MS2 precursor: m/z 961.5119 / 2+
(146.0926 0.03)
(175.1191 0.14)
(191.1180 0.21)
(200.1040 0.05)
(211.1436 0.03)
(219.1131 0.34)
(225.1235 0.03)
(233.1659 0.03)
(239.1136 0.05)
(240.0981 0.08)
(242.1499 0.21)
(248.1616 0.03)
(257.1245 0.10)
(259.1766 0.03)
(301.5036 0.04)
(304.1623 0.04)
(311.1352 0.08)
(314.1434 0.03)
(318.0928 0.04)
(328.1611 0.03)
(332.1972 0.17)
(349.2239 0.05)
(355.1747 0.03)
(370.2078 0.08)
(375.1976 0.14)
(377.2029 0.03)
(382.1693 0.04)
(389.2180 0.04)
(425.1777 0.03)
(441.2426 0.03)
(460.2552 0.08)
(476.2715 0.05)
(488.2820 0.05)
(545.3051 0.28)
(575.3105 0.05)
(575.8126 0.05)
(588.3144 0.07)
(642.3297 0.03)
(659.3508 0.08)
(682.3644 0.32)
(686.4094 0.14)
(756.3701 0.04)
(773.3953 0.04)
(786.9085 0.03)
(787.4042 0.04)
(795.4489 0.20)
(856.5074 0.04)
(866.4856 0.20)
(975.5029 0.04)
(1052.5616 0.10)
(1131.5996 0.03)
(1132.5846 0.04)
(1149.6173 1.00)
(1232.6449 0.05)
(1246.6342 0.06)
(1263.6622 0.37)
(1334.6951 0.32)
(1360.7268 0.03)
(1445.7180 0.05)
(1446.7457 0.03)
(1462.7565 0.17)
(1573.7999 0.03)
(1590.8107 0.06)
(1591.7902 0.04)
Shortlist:
1. AFLQQANPWALHGIAER - 0.99
PTMs: none
Molecular formula: C88H132N26O23
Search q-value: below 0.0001
Protein: Cobaltochelatase subunit CobN (cobN, A0ABY6I545)
Position in protein: 1159-1175
Protein's organism: Streptomyces peucetius
Residues whose order the peaks leave open: A1-F2
Annotation:
  1149.6173 y10
  1263.6622 y11
  219.1131 b2
  682.3644 y6
  1334.6951 y12
  545.3051 y5
  242.1499 int LQ
  191.1180 a2
  795.4489 y7
  866.4856 y8
  1462.7565 y13
  332.1972 b3
  175.1191 y1
  375.1976 y3
  1052.5616 y9
  257.1245 int QQ
  659.3508 b6
  460.2552 b4
  370.2078 int LQQ
  588.3144 b5
  1590.8107 y14
  1246.6342 y11-NH3
  575.8126 y10++ iso1
  488.2820 y4
  575.3105 y10++
  200.1040 int QA
  1445.7180 y13-NH3
  1132.5846 y10-NH3
  304.1623 y2
  389.2180 int FLQ
  787.4042 y14-NH3++
  756.3701 b7-NH3
  773.3953 b7
  1131.5996 y10-H2O
  314.1434 int QAN
  786.9085 y14-H2O++
  328.1611 int QQA
  441.2426 int LQQA
  1573.7999 y14-NH3
  355.1747 int PWA
  642.3297 b6-NH3

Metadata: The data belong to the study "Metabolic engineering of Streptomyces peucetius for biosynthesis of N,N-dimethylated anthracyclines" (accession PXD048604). The sample analysed here came from Streptomyces peucetius subsp. caesius. Proteins were cut into peptides with trypsin. Fragmentation by HCD; spectra measured on Q Exactive HF.